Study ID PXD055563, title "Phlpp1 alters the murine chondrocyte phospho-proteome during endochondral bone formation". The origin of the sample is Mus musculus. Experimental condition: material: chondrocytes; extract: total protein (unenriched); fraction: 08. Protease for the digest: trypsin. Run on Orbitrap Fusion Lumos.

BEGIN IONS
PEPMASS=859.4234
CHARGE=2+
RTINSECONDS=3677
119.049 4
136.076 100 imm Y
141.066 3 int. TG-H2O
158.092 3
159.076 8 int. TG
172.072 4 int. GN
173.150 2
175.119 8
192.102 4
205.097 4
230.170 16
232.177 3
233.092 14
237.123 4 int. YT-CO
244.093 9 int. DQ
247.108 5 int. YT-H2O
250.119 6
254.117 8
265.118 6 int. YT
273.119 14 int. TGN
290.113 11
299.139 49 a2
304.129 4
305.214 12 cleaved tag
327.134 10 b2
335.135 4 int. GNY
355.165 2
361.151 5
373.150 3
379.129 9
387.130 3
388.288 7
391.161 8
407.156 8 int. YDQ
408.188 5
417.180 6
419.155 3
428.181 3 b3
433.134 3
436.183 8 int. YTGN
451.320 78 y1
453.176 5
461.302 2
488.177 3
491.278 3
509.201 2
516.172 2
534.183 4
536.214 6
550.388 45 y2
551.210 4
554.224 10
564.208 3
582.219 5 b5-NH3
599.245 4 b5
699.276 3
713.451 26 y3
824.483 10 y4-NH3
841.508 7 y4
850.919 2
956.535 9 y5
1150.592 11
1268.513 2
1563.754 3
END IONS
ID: YYTGNYDQYVK(+304.21) (99%)
Molecular formula: C74[13C]7H113N15[15N]2O24; Theoretical neutral mass: 1716.8320 Da; Intensity explained: 68%; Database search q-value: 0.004; From protein: ATP-binding cassette sub-family F member 2 (Abcf2, Q99LE6); Protein's organism: Mus musculus